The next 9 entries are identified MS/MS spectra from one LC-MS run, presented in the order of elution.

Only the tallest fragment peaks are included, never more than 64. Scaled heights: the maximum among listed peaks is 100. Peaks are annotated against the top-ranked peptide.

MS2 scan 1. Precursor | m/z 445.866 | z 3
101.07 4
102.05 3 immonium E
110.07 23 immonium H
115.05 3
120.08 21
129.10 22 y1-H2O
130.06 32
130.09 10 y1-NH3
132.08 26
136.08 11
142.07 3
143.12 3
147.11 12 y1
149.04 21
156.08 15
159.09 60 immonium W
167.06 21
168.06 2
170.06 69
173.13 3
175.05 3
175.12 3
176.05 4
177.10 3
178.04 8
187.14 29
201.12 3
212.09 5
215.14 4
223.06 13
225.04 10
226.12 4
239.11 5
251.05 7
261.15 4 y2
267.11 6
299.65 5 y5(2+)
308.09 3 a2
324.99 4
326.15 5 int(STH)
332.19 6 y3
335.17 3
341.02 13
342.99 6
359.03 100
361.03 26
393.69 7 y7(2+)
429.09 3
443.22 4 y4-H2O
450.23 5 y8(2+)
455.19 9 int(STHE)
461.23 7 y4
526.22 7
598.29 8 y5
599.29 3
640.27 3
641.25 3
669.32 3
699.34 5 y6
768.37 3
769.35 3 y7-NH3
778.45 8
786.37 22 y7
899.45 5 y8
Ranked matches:
#1 WC[+45.9877]TISTHEANK: 90%

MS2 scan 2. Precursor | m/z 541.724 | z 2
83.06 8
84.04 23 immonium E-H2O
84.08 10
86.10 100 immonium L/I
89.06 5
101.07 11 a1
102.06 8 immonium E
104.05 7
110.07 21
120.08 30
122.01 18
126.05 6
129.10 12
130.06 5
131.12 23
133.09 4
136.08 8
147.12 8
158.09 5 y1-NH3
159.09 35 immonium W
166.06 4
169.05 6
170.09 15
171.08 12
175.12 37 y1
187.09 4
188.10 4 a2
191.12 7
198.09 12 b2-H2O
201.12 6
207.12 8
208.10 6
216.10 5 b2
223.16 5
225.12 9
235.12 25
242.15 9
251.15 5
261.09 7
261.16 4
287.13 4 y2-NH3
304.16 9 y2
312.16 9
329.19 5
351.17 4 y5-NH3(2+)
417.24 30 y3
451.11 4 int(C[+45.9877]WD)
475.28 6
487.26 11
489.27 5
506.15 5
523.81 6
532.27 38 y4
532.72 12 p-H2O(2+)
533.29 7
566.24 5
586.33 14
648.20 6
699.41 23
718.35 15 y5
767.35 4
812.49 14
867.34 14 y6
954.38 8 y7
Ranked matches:
#1 QSC[+45.9877]WDLER: 90%
Another precursor seems to contribute: LQMEAPHIIVGTPGR/3 at m/z 540.30, with 242.15 -> b2, 329.19 -> y3, 487.26 -> y5, 586.33 -> y6, 699.41 -> y7, 812.49 -> y8

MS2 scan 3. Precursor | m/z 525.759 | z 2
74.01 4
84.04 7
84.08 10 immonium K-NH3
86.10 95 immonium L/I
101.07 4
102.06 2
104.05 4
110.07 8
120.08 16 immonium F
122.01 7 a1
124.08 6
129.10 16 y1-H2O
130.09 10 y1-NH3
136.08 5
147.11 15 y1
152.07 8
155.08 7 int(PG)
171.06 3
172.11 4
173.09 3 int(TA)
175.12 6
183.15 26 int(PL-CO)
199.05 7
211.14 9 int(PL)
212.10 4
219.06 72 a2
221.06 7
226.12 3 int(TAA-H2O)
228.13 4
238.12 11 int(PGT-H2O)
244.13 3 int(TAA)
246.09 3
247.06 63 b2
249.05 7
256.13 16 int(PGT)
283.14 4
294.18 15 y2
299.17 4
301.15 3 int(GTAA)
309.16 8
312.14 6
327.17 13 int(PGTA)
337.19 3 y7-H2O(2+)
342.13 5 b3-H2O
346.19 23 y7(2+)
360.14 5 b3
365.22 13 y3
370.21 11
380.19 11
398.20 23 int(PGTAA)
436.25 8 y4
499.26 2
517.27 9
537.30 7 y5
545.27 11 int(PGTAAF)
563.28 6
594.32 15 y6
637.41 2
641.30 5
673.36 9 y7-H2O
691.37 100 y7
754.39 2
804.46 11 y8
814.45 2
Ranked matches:
#1 C[+45.9877]PLPGTAAFK: 90%

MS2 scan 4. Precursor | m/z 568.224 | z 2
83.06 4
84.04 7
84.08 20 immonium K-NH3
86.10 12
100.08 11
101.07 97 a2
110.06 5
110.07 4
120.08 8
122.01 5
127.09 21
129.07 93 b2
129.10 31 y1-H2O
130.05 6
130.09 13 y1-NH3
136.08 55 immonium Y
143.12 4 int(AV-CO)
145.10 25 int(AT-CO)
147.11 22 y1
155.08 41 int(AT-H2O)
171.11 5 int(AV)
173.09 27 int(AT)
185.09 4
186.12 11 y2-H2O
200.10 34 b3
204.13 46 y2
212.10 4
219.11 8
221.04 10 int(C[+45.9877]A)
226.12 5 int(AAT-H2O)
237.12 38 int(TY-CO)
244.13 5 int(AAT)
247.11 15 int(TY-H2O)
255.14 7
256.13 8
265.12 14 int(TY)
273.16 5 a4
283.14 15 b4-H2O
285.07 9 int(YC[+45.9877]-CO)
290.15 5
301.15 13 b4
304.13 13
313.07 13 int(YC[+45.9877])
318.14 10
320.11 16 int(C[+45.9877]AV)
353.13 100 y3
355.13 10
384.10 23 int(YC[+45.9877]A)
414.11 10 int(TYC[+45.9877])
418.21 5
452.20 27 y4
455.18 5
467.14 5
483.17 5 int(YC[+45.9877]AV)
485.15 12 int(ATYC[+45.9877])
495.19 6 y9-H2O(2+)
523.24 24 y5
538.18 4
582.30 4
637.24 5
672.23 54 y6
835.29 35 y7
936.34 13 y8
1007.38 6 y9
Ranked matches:
#1 GAATYC[+45.9877]AVC[+45.9877]GK: 90%

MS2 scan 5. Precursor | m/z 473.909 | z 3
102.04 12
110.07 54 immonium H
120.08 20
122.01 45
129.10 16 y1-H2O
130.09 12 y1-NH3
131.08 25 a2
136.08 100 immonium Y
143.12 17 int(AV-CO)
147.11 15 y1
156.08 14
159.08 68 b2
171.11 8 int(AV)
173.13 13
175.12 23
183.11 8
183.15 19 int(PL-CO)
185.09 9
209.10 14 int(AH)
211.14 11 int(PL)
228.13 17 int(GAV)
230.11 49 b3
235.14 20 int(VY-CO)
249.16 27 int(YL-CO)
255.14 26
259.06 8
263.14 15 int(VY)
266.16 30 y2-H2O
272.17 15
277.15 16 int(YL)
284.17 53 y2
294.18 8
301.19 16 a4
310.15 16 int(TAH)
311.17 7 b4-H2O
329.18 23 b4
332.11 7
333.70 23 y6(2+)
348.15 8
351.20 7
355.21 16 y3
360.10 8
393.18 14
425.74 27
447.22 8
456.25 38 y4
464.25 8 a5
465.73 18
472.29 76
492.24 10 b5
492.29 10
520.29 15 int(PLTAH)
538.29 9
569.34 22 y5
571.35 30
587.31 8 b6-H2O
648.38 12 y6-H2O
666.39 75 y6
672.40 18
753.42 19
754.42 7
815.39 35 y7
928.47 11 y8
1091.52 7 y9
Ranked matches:
#1 TGAVYLC[+45.9877]PLTAHK: 90%

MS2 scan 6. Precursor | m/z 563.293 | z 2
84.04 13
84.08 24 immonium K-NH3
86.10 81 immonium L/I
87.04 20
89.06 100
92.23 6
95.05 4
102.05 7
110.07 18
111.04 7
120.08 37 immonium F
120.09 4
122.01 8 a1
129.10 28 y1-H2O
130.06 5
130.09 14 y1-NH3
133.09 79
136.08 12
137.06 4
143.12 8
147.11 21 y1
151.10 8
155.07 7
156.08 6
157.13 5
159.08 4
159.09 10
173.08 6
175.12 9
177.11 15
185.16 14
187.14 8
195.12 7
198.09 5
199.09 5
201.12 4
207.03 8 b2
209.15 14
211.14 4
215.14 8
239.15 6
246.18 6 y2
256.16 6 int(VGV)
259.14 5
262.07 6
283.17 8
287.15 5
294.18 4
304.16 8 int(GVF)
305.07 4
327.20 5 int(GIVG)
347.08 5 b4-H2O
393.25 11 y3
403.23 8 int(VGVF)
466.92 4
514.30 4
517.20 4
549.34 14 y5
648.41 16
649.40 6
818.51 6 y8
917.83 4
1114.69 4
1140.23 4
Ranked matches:
#1 C[+45.9877]GTGIVGVFVK: 90%

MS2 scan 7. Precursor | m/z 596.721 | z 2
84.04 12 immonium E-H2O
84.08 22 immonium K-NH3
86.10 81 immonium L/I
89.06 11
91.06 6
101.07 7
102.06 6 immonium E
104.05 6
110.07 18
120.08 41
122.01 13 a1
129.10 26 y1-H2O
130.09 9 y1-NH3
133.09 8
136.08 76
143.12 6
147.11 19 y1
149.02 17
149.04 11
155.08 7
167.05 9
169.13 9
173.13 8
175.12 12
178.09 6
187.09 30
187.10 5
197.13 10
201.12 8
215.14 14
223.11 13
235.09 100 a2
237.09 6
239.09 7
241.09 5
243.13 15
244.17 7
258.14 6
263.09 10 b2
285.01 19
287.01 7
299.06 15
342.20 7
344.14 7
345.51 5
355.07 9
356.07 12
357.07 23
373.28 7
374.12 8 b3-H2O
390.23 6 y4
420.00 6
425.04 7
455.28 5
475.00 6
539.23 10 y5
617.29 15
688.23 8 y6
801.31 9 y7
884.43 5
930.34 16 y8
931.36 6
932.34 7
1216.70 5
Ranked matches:
#1 C[+45.9877]IELC[+45.9877]C[+45.9877]GSVK: 90%

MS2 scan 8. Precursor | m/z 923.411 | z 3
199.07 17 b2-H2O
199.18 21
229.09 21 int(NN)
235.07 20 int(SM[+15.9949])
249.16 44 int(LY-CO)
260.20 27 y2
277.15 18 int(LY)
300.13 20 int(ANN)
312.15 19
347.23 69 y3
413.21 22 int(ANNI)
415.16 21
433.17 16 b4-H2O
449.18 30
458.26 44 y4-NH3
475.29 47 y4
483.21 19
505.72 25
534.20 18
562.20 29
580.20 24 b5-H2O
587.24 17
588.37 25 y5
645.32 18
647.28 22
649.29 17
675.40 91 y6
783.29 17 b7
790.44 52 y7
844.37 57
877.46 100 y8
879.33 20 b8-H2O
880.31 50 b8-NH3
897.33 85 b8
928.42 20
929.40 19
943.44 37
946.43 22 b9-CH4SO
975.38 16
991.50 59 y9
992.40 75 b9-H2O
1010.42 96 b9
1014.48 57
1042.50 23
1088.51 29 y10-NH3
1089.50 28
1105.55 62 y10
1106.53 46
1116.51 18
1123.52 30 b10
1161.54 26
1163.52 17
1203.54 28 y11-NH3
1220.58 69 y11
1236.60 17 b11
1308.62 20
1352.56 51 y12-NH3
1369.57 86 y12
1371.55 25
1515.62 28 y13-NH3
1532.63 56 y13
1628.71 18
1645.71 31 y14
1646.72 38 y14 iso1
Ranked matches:
#1 ESFSM[+15.9949]ANNIILYC[+45.9877]DNNSDSLQSLK: 90%

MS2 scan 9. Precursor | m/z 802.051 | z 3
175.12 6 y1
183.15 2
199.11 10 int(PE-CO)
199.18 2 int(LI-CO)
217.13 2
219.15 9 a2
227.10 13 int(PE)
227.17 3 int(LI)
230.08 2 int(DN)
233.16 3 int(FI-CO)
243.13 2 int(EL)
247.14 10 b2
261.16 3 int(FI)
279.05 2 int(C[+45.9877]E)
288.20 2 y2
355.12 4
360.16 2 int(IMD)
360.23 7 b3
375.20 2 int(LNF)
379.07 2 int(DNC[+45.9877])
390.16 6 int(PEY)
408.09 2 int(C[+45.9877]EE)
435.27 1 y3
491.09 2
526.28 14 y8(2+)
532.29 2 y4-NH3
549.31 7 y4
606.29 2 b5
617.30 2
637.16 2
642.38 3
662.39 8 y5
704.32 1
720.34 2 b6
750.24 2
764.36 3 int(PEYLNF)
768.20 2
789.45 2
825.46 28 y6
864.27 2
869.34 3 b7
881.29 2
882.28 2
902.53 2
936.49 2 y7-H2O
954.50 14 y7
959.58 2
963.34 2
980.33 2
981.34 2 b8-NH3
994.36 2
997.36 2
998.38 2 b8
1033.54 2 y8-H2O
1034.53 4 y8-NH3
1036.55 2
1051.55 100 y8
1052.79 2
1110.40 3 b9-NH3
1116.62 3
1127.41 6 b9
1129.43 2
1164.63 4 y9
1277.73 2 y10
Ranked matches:
#1 VFIMDNC[+45.9877]EELIPEYLNFIR: 90%

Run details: The biological source of the sample is Canis lupus familiaris. Recorded for this sample: strain: MDCK; material: cells; genotype: FLAG-tagged ASK1 stable expression with tetracycline-inducible Scrib shRNA; extract: biotin switch, anti-FLAG immunoprecipitation of ASK1, trypsin digest. Enzymatic digestion was performed using trypsin. Note that the instrument was Q Exactive.